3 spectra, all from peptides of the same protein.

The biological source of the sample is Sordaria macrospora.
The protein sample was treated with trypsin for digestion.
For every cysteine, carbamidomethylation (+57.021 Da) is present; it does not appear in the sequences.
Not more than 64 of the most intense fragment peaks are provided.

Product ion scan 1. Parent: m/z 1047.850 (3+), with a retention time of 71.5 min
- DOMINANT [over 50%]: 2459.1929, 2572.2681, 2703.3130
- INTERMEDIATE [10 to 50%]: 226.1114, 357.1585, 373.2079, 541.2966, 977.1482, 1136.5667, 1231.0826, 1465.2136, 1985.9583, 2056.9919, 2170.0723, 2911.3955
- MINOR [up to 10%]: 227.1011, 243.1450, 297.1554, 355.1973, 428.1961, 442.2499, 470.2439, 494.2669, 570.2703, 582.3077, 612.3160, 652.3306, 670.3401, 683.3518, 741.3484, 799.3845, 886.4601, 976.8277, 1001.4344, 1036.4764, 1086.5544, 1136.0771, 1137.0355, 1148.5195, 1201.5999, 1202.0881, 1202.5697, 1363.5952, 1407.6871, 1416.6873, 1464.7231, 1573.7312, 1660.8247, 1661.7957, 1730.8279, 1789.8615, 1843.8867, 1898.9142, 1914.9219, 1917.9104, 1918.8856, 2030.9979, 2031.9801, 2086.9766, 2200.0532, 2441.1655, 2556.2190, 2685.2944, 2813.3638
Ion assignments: 227.1011 (EP internal); 297.1554 (APQ internal); 355.1973 (y3-H2O); 357.1585 (PQM internal); 373.2079 (y3); 428.1961 (APQM internal); 470.2439 (PQML internal); 541.2966 (y5); 570.2703 (b6); 652.3306 (y6-H2O); 670.3401 (y6); 683.3518 (b7); 799.3845 (y7); 1001.4344 (y9); 1136.0771 (y21++); 1148.5195 (y10); 1201.5999 (y22++); 1363.5952 (y12); 1407.6871 (y26-NH3++); 1464.7231 (y27++); 1573.7312 (y14); 1843.8867 (y16); 1914.9219 (y17); 1985.9583 (y18); 2056.9919 (y19); 2170.0723 (y20); 2441.1655 (y23-H2O); 2459.1929 (y23); 2572.2681 (y24); 2685.2944 (y25-H2O); 2703.3130 (y25); 2813.3638 (y26-H2O); 2911.3955 (y27-NH3)
Match: AAAPQMLGMTLAAANRPITNFSDEEPAPEK
Conf.: 99%

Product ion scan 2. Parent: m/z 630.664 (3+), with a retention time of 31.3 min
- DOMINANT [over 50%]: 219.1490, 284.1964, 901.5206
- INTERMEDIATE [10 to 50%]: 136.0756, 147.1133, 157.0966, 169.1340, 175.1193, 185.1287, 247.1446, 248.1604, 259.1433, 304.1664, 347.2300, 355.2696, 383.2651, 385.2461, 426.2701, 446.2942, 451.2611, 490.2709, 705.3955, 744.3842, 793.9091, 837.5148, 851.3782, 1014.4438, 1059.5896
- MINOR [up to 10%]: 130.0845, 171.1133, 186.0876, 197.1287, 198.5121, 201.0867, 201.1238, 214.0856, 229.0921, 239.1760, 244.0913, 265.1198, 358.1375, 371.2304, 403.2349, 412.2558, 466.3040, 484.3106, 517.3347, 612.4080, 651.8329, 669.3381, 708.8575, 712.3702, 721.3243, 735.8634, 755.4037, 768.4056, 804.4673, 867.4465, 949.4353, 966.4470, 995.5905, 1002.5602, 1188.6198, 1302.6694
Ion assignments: 130.0845 (y1-NH3); 147.1133 (y1); 157.0966 (b2); 304.1664 (b3); 358.1375 (NNE internal); 403.2349 (b4); 412.2558 (PVSK internal); 426.2701 (y4-CH4SO); 451.2611 (y8++); 490.2709 (y4); 651.8329 (y12++); 705.3955 (y6); 708.8575 (y13++); 735.8634 (y14-NH3++); 744.3842 (y14++); 793.9091 (y15++); 804.4673 (y7); 837.5148 (y8-CH4SO); 867.4465 (y16++); 901.5206 (y8); 995.5905 (y10-CH4SO); 1002.5602 (y9); 1059.5896 (y10); 1188.6198 (y11); 1302.6694 (y12)
Match: GVFVANNEGTPVSKPM(ox)VK
Conf.: 98%

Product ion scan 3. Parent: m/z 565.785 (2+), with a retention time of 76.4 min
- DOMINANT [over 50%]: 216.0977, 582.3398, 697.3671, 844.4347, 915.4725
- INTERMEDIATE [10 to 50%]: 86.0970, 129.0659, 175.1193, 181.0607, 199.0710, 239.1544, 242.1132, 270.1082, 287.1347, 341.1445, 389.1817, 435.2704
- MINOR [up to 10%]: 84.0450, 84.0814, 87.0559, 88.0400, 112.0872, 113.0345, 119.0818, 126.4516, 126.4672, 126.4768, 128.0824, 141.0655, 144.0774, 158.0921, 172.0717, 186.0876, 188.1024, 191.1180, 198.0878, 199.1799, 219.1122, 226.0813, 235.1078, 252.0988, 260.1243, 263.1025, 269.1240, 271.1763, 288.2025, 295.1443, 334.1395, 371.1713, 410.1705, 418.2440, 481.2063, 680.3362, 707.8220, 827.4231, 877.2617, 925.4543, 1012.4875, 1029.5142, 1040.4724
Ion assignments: 86.0970 (immonium L/I); 87.0559 (immonium N); 88.0400 (immonium D); 112.0872 (immonium R-NH3); 158.0921 (y1-NH3); 175.1193 (y1); 186.0876 (NA internal); 188.1024 (a2); 191.1180 (AF-CO internal); 198.0878 (b2-H2O); 199.0710 (b2-NH3); 216.0977 (b2); 219.1122 (AF internal); 235.1078 (FD-CO internal); 263.1025 (FD internal); 269.1240 (b3-H2O); 270.1082 (b3-NH3); 271.1763 (y2-NH3); 287.1347 (b3); 288.2025 (y2); 295.1443 (FF internal); 334.1395 (AFD internal); 410.1705 (FDF internal); 418.2440 (y3-NH3); 435.2704 (y3); 481.2063 (AFDF internal); 582.3398 (y4); 680.3362 (y5-NH3); 697.3671 (y5); 844.4347 (y6); 915.4725 (y7); 1012.4875 (y8-NH3); 1029.5142 (y8)
Match: TNAFDFFLR
Conf.: 99%

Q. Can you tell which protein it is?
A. Aspartate--tRNA ligase, cytoplasmic (SMACR_00193, A0A8S9A0Y6).

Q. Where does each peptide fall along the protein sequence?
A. GVFVANNEGTPVSKPMVK (143-160), AAAPQMLGMTLAAANRPITNFSDEEPAPEK (203-232), TNAFDFFLR (497-505).

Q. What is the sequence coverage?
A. 57 of the 588 residues, or 10%.